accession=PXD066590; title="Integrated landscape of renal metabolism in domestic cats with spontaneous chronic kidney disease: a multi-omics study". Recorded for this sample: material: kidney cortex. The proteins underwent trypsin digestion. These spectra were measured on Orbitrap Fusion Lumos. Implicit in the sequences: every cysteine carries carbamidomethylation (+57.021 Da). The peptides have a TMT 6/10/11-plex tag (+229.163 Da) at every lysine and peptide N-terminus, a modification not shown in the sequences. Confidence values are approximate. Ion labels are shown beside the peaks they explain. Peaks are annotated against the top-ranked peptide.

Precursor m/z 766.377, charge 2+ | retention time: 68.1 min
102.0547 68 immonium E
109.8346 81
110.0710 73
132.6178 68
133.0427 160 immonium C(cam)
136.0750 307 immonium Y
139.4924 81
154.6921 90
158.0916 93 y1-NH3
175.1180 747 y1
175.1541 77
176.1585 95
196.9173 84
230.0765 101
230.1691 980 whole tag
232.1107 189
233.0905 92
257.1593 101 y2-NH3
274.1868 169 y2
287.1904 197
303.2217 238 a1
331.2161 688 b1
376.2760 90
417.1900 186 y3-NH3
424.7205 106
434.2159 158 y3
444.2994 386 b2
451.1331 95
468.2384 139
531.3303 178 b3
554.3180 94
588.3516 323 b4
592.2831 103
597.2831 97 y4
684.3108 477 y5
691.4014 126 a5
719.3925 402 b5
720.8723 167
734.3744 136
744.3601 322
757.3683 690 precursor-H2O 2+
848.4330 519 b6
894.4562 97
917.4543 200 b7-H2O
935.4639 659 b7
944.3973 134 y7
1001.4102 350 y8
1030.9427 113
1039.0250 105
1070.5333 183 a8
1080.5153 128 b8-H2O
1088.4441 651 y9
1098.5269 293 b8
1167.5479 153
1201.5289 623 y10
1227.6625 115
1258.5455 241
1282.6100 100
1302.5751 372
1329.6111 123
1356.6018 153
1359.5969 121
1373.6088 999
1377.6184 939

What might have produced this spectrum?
{"TLSGMESYCVR": "99%"}

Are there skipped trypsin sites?
None.

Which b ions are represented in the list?
b1, b2, b3, b4, b5, b6, b7 and b8.

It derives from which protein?
T-complex protein 1 subunit delta (CCT4, A0ABI7VRY6), residues 531 to 541.